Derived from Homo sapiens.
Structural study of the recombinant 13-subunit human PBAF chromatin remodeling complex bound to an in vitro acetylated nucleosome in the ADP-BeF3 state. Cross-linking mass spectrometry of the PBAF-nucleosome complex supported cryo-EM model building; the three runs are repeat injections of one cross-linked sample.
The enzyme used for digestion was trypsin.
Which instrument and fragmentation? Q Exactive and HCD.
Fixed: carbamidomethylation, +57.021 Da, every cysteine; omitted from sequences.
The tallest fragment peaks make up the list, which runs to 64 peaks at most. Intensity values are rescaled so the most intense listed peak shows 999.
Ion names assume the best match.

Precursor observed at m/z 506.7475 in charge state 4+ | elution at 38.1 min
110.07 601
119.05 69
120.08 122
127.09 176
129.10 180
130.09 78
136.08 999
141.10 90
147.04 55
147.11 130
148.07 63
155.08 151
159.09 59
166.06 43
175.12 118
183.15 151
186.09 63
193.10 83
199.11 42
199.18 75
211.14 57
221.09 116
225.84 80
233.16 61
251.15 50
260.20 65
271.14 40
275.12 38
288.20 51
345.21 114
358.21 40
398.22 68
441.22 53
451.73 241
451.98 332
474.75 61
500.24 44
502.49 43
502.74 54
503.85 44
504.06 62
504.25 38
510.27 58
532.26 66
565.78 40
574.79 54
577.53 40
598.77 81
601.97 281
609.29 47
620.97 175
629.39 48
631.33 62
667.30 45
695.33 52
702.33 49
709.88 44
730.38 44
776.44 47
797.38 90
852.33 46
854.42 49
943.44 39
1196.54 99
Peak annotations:
110.07: imm(H)
120.08: imm(F)
127.09: GP-CO internal
129.10: y1-H2O
130.09: y1-NH3
136.08: imm(Y)
147.11: y1
155.08: GP internal
183.15: PI-CO internal
193.10: a2
199.11: PT internal
211.14: PI internal
221.09: b2
251.15: IH internal
345.21: y3
358.21: PIF internal
398.22: FIH internal
451.73: y15⁴⁺
451.98: y15⁴⁺+i
502.49: precursor-NH3⁴⁺
502.74: precursor-NH3⁴⁺+i
598.77: y10²⁺
601.97: y15³⁺
620.97: y16³⁺
667.30: y11²⁺
797.38: y13²⁺
1196.54: y10
Best match: YGPIFIHPEETEHEPTK (highly likely, 90%)
Modified residues: none; Error: -3.9 ppm; Cleavages seen: 7 of 16; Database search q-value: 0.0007; Source protein: Protein polybromo-1 (PBRM1, Q86U86); Location: 1192-1208; Neutral mass: 2022.961 Da; Peptide ends: one end was not made by the enzyme; Residues the ladder does not order: P3-I4, F5-I6, P8-E14, P15-T16